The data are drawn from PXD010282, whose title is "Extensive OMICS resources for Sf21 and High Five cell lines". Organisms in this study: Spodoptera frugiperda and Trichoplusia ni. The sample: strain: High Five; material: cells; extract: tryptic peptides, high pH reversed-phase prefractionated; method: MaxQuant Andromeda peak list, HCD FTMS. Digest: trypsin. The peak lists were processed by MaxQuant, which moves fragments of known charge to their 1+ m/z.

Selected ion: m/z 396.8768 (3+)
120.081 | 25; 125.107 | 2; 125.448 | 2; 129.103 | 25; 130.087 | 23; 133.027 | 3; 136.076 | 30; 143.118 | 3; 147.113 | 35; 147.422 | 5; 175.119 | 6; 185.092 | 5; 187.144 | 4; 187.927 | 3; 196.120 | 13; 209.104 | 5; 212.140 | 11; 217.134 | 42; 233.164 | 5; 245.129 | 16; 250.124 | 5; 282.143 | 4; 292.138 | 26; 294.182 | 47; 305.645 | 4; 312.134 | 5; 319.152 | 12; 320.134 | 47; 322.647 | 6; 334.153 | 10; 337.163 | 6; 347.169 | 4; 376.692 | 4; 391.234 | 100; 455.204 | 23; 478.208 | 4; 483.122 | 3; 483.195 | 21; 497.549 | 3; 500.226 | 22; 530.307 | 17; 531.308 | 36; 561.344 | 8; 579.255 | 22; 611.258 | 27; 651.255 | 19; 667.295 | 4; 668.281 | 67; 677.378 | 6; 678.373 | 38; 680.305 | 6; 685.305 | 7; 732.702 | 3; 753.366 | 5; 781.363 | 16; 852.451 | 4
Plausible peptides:
1. QAHYQGLPFK: 99%
Theoretical neutral mass: 1187.6087 Da; Mass error: -0.1 ppm; Share of listed intensity explained: 67%; Cleavages seen: 7 of 9; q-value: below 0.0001; From protein: Origin recognition complex subunit 2 (LOC113500457, A0A7E5W8T9); Protein positions: 492-501; Taxon: Trichoplusia ni; Residues the ladder does not order: Q1-H3
Peaks accounted for: {"391.234": "y3", "668.281": "b6-NH3", "320.134": "b3-NH3", "294.182": "y2", "217.134": "PF-CO internal", "147.113": "y1", "136.076": "Y immonium", "611.258": "b5-NH3", "129.103": "y1-H2O", "120.081": "F immonium", "130.087": "y1-NH3", "500.226": "b4", "483.195": "b4-NH3", "245.129": "PF internal", "781.363": "b7-NH3", "196.120": "y3^2+", "319.152": "b3-H2O", "334.153": "b6-H2O^2+", "561.344": "y5", "685.305": "b6", "337.163": "b3", "209.104": "AH internal", "667.295": "b6-H2O"}